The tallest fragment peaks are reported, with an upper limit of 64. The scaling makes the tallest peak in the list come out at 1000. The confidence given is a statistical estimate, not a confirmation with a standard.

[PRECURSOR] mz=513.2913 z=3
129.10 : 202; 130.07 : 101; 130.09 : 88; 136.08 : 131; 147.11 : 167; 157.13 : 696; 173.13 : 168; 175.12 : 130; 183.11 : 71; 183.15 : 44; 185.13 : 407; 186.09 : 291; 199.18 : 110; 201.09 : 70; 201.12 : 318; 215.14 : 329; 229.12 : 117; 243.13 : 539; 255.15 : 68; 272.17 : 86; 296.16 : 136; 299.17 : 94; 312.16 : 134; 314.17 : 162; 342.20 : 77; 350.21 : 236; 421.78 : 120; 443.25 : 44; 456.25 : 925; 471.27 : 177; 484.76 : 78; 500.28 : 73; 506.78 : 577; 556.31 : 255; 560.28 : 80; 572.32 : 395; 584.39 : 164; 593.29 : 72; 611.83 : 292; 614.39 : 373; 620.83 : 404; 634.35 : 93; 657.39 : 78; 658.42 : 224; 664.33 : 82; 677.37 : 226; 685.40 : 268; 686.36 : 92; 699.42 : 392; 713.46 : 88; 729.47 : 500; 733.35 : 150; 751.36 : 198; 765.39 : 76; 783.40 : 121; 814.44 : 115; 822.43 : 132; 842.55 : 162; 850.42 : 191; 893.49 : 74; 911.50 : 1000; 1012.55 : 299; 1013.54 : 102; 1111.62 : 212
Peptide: ALIEVTPDDRPALK (0.99)
PTMs: none; Chemical formula: C68H116N18O22; Bonds covered: 9 of 13; Precursor neutral mass: 1536.852 Da; Order not shown by the fragments: A1-L2, R10-L13
Interpreted peaks: y1-H2O (129.10), y1-NH3 (130.09), y1 (147.11), a2 (157.13), internal VT-CO (173.13), internal VT-H2O (183.11), b2 (185.13), internal VT (201.12), internal IE-CO (215.14), internal EV (229.12), internal IE (243.13), internal IEV (342.20), y6^2+ (350.21), internal IEVT (443.25), y8^2+ (456.25), y9^2+ (506.78), y10^2+ (556.31), y5 (584.39), y11-H2O^2+ (611.83), y11^2+ (620.83), y12^2+ (677.37), y6 (699.42), y7 (814.44), y8-H2O (893.49), y8 (911.50), y9 (1012.55), y10 (1111.62)

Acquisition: The enzyme used for digestion was trypsin. Acquisition: HCD on Q Exactive.